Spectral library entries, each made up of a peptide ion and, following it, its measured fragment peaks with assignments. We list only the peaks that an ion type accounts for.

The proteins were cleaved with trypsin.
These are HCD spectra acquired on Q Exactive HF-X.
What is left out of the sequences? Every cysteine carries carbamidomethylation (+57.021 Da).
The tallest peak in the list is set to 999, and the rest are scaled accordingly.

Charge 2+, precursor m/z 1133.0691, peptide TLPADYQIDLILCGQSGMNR
141.104(74) (internal-PA-CO);169.100(130) (internal-PA);175.122(115) (y1+);187.147(304) (a2+)
215.142(119) (b2+);284.128(730) (internal-PAD);289.165(108) (y2+);292.132(98) (internal-YQ)
407.161(58) (internal-DYQ);420.204(61) (y3+);447.193(210) (internal-PADY);477.230(158) (y4+)
480.252(56) (b5-H2O+);520.247(48) (internal-DYQI);564.263(235) (y5+);575.254(483) (internal-PADYQ)
633.333(50) (a6+);643.318(102) (b6-H2O+);661.333(62) (b6+);688.339(296) (internal-PADYQI)
692.325(60) (y6+);749.345(419) (y7+);771.377(94) (b7-H2O+);789.388(78) (b7+)
884.460(60) (b8-H2O+);902.471(50) (b8+);909.378(643) (y8+);1017.494(136) (b9+)
1022.464(999) (y9+);1026.001(378) (y18++);1112.576(72) (b10-H2O+);1130.587(53) (b10+)
1135.550(445) (y10+);1248.635(252) (y11+);1363.663(562) (y12+);1476.748(317) (y13+)
1604.808(171) (y14+);1767.886(63) (y15+)
Conf.: 0.99

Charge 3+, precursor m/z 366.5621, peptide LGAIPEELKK
101.072(33) (internal-GA-CO);101.109(15) (imm(K));102.057(58) (imm(E));129.068(33) (internal-GA)
129.104(296) (y1-H2O+);130.088(77) (y1-NH3+);143.120(69) (a2+);147.115(138) (y1+)
157.136(189) (internal-AI-CO);171.115(180) (b2+);185.131(36) (internal-AI);194.652(20) (y3++)
199.110(43) (internal-PE-CO);214.158(29) (a3+);227.106(101) (internal-PE);242.153(228) (b3+)
242.189(57) (internal-LK);250.170(25) (y4-H2O++);257.201(22) (y2-H2O+);259.097(17) (internal-EE)
275.211(90) (y2+);327.243(55) (a4+);339.208(28) (internal-GAIP);353.222(16) (internal-ELK-H2O)
355.240(38) (b4+);356.150(175) (internal-PEE);363.218(90) (y6-H2O++);371.234(16) (internal-ELK)
372.223(634) (y6++);388.298(82) (y3+);428.766(74) (y7++);452.293(15) (b5+)
469.236(172) (internal-IPEE);492.796(29) (y9++);499.331(37) (y4-H2O+);517.341(108) (y4+)
597.331(106) (internal-PEELK);628.375(37) (y5-H2O+);646.385(74) (y5+);725.427(35) (y6-H2O+)
743.439(999) (y6+);856.520(28) (y7+)
Conf.: 0.99